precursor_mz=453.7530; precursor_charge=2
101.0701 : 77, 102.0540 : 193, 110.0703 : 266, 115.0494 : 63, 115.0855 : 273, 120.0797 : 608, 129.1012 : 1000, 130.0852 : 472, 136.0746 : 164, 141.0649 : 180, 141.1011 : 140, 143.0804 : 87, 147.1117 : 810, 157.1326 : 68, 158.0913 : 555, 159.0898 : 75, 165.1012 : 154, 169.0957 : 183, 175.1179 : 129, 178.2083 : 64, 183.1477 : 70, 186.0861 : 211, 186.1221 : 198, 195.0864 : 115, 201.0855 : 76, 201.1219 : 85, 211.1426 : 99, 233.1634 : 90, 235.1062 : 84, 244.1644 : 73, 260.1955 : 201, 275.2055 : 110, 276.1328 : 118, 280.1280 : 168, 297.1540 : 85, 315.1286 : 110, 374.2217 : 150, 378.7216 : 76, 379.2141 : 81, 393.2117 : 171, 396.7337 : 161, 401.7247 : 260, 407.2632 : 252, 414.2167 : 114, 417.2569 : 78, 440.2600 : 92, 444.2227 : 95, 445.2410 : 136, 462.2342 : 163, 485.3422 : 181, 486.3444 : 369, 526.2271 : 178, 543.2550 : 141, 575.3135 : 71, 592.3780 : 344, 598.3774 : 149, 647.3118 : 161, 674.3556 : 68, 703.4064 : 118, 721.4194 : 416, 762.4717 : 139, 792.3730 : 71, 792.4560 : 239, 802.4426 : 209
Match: NAEK(+57.02)FLK - fairly high
Modifications: carbamidomethylation on K4
Elemental formula: C41H67N11O12
Error: -6.2 ppm
Matched intensity: 52%
Cleavages seen: 6 of 6
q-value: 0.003
Species: Flavobacterium johnsoniae
Measured neutral mass: 905.491 Da
Identified fragments:
147.1117 → y1
260.1955 → y2
407.2632 → y3
592.3780 → y4
721.4194 → y5
792.4560 → y6
396.7337 → y6++
186.0861 → b2
315.1286 → b3
647.3118 → b5
129.1012 → y1-H2O
130.0852 → y1-NH3
703.4064 → y5-H2O
158.0913 → a2
445.2410 → prec-NH3++
444.2227 → internal-EK(+57.02)F-H2O
462.2342 → internal-EK(+57.02)F
575.3135 → internal-EK(+57.02)FL
102.0540 → imm(E)
120.0797 → imm(F)

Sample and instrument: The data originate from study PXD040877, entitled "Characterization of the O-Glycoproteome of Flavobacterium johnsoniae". Taxon: Flavobacterium johnsoniae UW101. Conditions of this sample: strain: UW101; material: soluble fraction; extract: SDS-PAGE gel bands, trypsin digest. Proteolysis: trypsin. Acquired on Orbitrap Fusion Lumos.